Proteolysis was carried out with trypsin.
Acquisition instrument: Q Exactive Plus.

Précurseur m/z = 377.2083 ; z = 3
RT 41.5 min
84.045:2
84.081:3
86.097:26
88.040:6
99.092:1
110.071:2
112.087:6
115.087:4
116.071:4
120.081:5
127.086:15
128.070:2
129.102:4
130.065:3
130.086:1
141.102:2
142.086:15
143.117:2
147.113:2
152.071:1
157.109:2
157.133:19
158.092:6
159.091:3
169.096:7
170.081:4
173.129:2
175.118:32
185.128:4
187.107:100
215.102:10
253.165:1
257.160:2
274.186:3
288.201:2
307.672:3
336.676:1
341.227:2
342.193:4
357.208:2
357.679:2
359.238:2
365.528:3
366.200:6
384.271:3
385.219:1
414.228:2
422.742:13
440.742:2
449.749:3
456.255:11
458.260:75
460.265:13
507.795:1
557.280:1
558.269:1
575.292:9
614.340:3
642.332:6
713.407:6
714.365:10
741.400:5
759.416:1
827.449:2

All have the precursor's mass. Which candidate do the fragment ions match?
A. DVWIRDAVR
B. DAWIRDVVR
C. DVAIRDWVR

C - DVAIRDWVR. How many b and y ions match? 5 for A, 4 for B and 9 for C.

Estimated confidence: 0.99
Fragment ions: {"L/I immonium": 86.097, "a1": 88.040, "R-17 immonium": 112.087, "y1-18": 157.109, "int(AI-28)": 157.133, "y1-17": 158.092, "W immonium": 159.091, "y1": 175.118, "int(AI)": 185.128, "a2": 187.107, "b2": 215.102, "y2-17": 257.160, "y2": 274.186, "int(AIR)": 341.227, "y5(2+)": 366.200, "int(IRD)": 385.219, "y6-17(2+)": 414.228, "y6(2+)": 422.742, "y7-17(2+)": 449.749, "int(AIRD)": 456.255, "y7(2+)": 458.260, "y3": 460.265, "y8(2+)": 507.795, "y4-18": 557.280, "y4-17": 558.269, "y4": 575.292, "y5-17": 714.365, "y6-17": 827.449}